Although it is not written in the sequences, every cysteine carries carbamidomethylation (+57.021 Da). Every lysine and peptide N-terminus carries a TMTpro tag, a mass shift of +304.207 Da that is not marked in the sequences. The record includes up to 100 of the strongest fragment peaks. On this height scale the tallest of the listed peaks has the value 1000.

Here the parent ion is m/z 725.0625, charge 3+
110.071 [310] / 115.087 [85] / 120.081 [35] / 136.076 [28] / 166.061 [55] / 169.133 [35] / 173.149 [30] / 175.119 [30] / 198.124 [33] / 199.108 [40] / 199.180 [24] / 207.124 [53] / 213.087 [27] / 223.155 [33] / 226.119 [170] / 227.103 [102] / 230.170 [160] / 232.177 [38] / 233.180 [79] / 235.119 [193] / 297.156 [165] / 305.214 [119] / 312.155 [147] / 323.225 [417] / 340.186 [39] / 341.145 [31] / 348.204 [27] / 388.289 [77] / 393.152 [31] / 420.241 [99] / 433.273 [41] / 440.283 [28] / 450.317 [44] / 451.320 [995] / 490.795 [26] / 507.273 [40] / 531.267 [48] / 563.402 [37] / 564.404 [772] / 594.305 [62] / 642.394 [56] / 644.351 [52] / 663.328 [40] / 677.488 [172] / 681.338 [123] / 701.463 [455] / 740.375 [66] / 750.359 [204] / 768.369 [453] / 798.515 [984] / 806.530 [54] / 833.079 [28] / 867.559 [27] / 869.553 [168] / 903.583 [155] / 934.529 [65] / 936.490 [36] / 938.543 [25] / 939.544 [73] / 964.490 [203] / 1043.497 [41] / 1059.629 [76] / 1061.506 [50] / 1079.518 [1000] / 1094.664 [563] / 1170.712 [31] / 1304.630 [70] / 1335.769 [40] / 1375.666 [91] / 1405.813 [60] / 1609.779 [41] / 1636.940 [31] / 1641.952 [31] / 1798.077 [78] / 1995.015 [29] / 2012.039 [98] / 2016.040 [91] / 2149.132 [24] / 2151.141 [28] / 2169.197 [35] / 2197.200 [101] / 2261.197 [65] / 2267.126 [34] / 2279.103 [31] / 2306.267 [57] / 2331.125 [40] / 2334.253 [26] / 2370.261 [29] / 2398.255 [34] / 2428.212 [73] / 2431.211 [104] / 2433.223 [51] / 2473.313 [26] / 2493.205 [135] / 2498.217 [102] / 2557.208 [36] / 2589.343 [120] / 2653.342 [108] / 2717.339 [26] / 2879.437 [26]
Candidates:
1. DSSSSPVDPQAPHIK 0.99
Elemental formula: C82[13C]14H155N21[15N]4O31
Calculated monoisotopic mass: 2172.1672 Da
Error: -0.7 ppm
Protein's organism: Rattus norvegicus
Measured neutral mass: 2172.166 Da
Assigned peaks:
ion	m/z
y1	451.320
y2	564.404
y3	701.463
y4	798.515
y5	869.553
y7	1094.664
y10	1405.813
b1	420.241
b2	507.273
b3	594.305
b4	681.338
b5	768.369
b7	964.490
b8	1079.518
b10	1304.630
b11	1375.666
b13	1609.779
y6-NH3 2+	490.795
b4-H2O	663.328
b5-H2O	750.359
b8-H2O	1061.506
a5	740.375
a7	936.490
int PQ-CO	198.124
int PH-CO	207.124
int DP	213.087
int PQ	226.119
int PH	235.119
int PQA	297.156
int PVD	312.155
int DPQ	341.145
int PHI	348.204
int PQAPH	531.267
int PQAPHI	644.351
immonium H	110.071
cleaved tag	305.214

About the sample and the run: The sample originates from Rattus norvegicus. Recorded for this sample: material: hippocampus; time: young adult (8 weeks old at start); tmt mix: ethanol gavage and water gavage rats; fraction: 19. Digestion of the proteins employed trypsin. Mass spectrometer used: Q Exactive HF.